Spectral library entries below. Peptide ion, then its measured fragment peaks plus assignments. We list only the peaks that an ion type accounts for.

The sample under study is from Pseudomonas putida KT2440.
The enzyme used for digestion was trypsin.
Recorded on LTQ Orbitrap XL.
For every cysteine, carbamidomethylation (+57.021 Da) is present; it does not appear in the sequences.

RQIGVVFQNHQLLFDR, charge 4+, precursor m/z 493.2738
    175.119;64 y1
    285.166;14 b2
    437.214;22 y3
    455.273;81 b4
    526.347;58 a5
    550.299;5 y4
    554.341;100 b5
    577.292;23 y9-NH3(2+)
    653.409;18 b6
    659.340;61 y10(2+)
    663.387;15 y5
    791.436;12 y6
    1042.547;6 y8
Reliability: high, 99%

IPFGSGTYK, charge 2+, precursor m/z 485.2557
    70.066;92 immonium P
    74.061;2 immonium T
    84.081;7 immonium K-NH3
    86.097;71 immonium L/I
    120.081;21 immonium F
    129.102;18 y1-H2O
    130.086;6 y1-NH3
    147.113;11 y1
    183.149;8 a2
    211.145;2 b2
    217.134;27 int(PF-CO)
    245.128;10 int(PF)
    428.714;100 y8(2+)
    612.296;42 y6
    759.367;41 y7
    856.423;19 y8
Reliability: high, 99%

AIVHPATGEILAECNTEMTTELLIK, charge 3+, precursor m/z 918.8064
    260.196;5 y2
    421.255;13 b4
    495.274;16 b10(2+)
    551.812;10 b11(2+)
    817.507;22 y7
    876.454;52 b9
    948.537;37 y8
    989.536;100 b10
    1077.595;28 y9
    1102.619;35 b11
    1173.668;30 b12
    1178.639;15 y10
    1292.675;13 y11
    1302.693;33 b13
    1452.688;11 y12
Reliability: high, 99%